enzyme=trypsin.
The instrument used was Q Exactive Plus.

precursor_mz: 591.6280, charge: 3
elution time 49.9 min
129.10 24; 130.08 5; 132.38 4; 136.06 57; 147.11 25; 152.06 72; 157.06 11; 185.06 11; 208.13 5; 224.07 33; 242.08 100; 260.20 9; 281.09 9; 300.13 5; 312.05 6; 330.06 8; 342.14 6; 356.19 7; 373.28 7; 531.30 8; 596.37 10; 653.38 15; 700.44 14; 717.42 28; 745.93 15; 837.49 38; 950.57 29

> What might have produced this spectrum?
S[+79.9663]DGGANIQLHAQQLLK
Certainty: 99%

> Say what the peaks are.
129.10 = y1-H2O; 130.08 = y1-NH3; 147.11 = y1; 185.06 = b2-H3PO4; 242.08 = b3-H3PO4; 260.20 = y2; 300.13 = int. GGAN; 356.19 = int. NIQ; 373.28 = y3; 596.37 = y10^2+; 653.38 = y11^2+; 700.44 = y6; 717.42 = y13^2+; 745.93 = y14^2+; 837.49 = y7; 950.57 = y8

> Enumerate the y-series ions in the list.
y1, y2, y3, y6, y7, y8, y10, y11, y13 and y14.

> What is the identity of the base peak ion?
Ion b3-H3PO4 is the peak at m/z 242.08: the first 3 residues (SDG), charge 1+ after loss of phosphoric acid.